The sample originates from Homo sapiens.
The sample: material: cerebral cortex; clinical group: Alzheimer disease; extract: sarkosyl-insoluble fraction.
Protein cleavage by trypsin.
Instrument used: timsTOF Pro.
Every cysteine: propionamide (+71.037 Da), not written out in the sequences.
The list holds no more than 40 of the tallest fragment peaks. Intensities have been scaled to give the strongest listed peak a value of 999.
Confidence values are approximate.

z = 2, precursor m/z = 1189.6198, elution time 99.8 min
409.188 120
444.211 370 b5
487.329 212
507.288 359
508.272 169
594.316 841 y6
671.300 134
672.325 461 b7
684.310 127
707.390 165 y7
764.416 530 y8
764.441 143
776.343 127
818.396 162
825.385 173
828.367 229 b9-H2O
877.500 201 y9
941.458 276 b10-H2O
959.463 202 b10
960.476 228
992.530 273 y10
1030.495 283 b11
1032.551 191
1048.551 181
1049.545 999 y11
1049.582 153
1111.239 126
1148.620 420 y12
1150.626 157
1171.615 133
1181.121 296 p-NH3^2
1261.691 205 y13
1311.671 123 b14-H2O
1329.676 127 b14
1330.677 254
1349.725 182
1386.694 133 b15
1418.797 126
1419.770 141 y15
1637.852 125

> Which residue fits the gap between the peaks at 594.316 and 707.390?
Taking the difference yields 113.074, in agreement with leucine or isoleucine (L/I), residue mass 113.084.

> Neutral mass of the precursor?
2377.225 Da, calculated as (m/z − 1.00728) × 2.

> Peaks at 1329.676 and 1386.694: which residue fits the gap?
Measured gap 57.018 versus residue mass 57.021: a match to glycine (G).

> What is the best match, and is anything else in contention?
ALGSDLDSSLASLVGN(+0.98)LGISGTTTK 99%

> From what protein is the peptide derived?
Clathrin coat assembly protein AP180 (SNAP91, O60641), residues 752 to 776.